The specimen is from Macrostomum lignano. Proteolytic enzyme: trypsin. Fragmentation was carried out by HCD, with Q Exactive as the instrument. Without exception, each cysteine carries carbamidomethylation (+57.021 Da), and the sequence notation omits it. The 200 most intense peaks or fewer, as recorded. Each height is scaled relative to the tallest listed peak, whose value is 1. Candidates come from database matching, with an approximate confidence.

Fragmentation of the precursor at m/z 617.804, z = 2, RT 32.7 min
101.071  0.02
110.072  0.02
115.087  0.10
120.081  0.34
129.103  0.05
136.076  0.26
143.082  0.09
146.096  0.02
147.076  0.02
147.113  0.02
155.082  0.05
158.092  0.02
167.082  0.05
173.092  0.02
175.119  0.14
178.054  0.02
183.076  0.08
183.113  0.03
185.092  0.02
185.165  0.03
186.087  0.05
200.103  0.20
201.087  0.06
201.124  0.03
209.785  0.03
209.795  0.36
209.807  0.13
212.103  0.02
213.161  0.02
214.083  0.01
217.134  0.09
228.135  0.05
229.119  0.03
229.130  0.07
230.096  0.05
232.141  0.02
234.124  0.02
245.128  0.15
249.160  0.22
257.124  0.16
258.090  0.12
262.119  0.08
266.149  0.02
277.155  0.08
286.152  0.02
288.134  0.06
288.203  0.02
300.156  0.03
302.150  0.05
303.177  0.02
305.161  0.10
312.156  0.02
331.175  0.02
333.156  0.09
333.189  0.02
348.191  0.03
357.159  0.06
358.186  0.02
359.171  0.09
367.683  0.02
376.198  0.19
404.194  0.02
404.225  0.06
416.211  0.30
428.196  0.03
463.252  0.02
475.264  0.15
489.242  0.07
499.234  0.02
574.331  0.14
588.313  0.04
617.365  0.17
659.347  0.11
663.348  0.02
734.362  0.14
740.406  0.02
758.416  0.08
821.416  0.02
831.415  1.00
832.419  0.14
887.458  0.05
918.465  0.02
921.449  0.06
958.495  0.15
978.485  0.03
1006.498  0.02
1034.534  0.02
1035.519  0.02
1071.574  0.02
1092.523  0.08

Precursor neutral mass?
Take the m/z, subtract 1.00728, multiply what remains by 2, and you get 1233.593 Da.

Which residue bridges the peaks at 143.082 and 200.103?
The residue mass of glycine (G) is 57.021, which matches the gap of 57.021.

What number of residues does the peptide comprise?
13 residues long.

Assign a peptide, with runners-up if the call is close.
AAGGFPCVAATGR
Estimated probability: 99%

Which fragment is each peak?
a2: 115.09
immonium F: 120.08
b2: 143.08
int. AT-H2O: 155.08
y1-NH3: 158.09
int. AT: 173.09
y1: 175.12
int. AGG: 186.09
b3: 200.10
int. FP-CO: 217.13
a4: 229.13
int. PC-CO: 230.10
y2: 232.14
int. FP: 245.13
b4: 257.12
int. PC: 258.09
int. GGF: 262.12
int. GFP: 302.15
int. AGGF: 333.16
y3: 333.19
int. PCV: 357.16
y7-NH3++: 359.17
y7++: 367.68
a5: 376.20
b5: 404.19
y4: 404.23
y8++: 416.21
int. PCVA: 428.20
y5: 475.26
int. PCVAA: 499.23
y6: 574.33
y7: 734.36
y8: 831.42
y8 13C: 832.42
y9: 978.49
y11: 1092.52

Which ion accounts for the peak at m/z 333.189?
That's y3 at m/z 333.189, in other words the last 3 residues (TGR), charge 1+.

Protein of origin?
DUF1330 domain-containing protein (A0A1I8IW70), residues 145 to 157 (other genes whose proteins hold it: 2).